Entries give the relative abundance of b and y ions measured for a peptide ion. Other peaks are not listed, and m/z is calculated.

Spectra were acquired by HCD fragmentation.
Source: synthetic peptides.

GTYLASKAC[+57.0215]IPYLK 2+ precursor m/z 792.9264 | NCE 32
-----
> 147.113 / 17 "y1"
> 159.076 / 1 "b2"
> 260.197 / 24 "y2"
> 322.140 / 25 "b3"
> 423.260 / 9 "y3"
> 435.224 / 13 "b4"
> 476.731 / 1 "b9++"
> 496.784 / 1 "y8++"
> 506.261 / 8 "b5"
> 520.313 / 83 "y4"
> 540.299 / 7 "y9++"
> 575.818 / 9 "y10++"
> 581.800 / 3 "b11++"
> 593.293 / 4 "b6"
> 632.360 / 14 "y11++"
> 633.397 / 7 "y5"
> 713.892 / 15 "y12++"
> 721.388 / 3 "b7"
> 764.416 / 3 "y13++"
> 792.425 / 60 "b8"
> 793.428 / 100 "y6"
> 864.465 / 30 "y7"
> 952.456 / 11 "b9"
> 992.560 / 17 "y8"
> 1065.540 / 23 "b10"
> 1079.592 / 38 "y9"
> 1150.629 / 40 "y10"
> 1263.713 / 8 "y11"
> 1325.656 / 8 "b12"
> 1438.740 / 1 "b13"
-----

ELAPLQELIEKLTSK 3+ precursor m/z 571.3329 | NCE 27
-----
> 243.134 / 17 "b2"
> 466.295 / 10 "y8++"
> 530.816 / 15 "y9++"
> 594.845 / 14 "y10++"
> 651.387 / 14 "y11++"
> 699.914 / 100 "y12++"
> 705.414 / 11 "y6"
> 735.432 / 40 "y13++"
> 1188.683 / 7 "y10"
-----

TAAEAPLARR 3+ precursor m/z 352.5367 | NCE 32
-----
> 173.092 / 43 "b2"
> 175.119 / 100 "y1"
> 306.701 / 40 "y5++"
> 342.219 / 43 "y6++"
> 406.741 / 15 "y7++"
> 442.259 / 41 "y8++"
> 477.778 / 13 "y9++"
> 612.394 / 13 "y5"
> 683.431 / 4 "y6"
-----

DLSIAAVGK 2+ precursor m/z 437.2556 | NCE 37
-----
> 147.113 / 19 "y1"
> 204.134 / 100 "y2"
> 229.118 / 43 "b2"
> 279.684 / 1 "y6++"
> 303.203 / 69 "y3"
> 316.150 / 10 "b3"
> 374.240 / 35 "y4"
> 445.277 / 51 "y5"
> 500.271 / 1 "b5"
> 558.361 / 11 "y6"
> 571.309 / 1 "b6"
> 645.393 / 26 "y7"
> 758.477 / 1 "y8"
-----

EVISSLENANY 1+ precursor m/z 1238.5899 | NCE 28
-----
> 229.118 / 23 "b2"
> 296.124 / 12 "y2"
> 342.202 / 23 "b3"
> 367.161 / 6 "y3"
> 429.234 / 17 "b4"
> 481.204 / 10 "y4"
> 516.266 / 30 "b5"
> 610.247 / 12 "y5"
> 629.350 / 27 "b6"
> 723.331 / 9 "y6"
> 758.393 / 40 "b7"
> 810.363 / 8 "y7"
> 872.436 / 23 "b8"
> 897.395 / 7 "y8"
> 943.473 / 100 "b9"
> 1010.479 / 6 "y9"
> 1057.516 / 7 "b10"
-----

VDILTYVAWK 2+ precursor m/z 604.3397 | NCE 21
-----
> 147.113 / 7 "y1"
> 215.103 / 33 "b2"
> 328.187 / 54 "b3"
> 333.192 / 10 "y2"
> 384.208 / 1 "y6++"
> 404.229 / 11 "y3"
> 440.750 / 1 "y7++"
> 441.271 / 22 "b4"
> 497.292 / 21 "y8++"
> 503.298 / 9 "y4"
> 542.318 / 9 "b5"
> 666.361 / 30 "y5"
> 705.382 / 4 "b6"
> 767.409 / 100 "y6"
> 804.450 / 4 "b7"
> 875.487 / 5 "b8"
> 880.493 / 80 "y7"
> 993.577 / 43 "y8"
> 1061.567 / 3 "b9"
> 1108.604 / 18 "y9"
-----

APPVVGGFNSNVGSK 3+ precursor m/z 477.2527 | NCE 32
-----
> 147.113 / 6 "y1"
> 169.097 / 100 "b2"
> 266.150 / 28 "b3"
> 291.166 / 49 "y3"
> 296.158 / 6 "y6++"
> 365.218 / 46 "b4"
> 390.235 / 27 "y4"
> 464.287 / 47 "b5"
> 504.278 / 26 "y5"
> 521.308 / 17 "b6"
> 578.330 / 99 "b7"
> 591.310 / 51 "y6"
> 631.330 / 6 "y13++"
> 705.353 / 42 "y7"
> 725.398 / 36 "b8"
> 839.441 / 8 "b9"
> 852.421 / 5 "y8"
> 909.442 / 7 "y9"
> 926.473 / 5 "b10"
> 966.464 / 20 "y10"
> 1040.516 / 7 "b11"
> 1065.532 / 21 "y11"
-----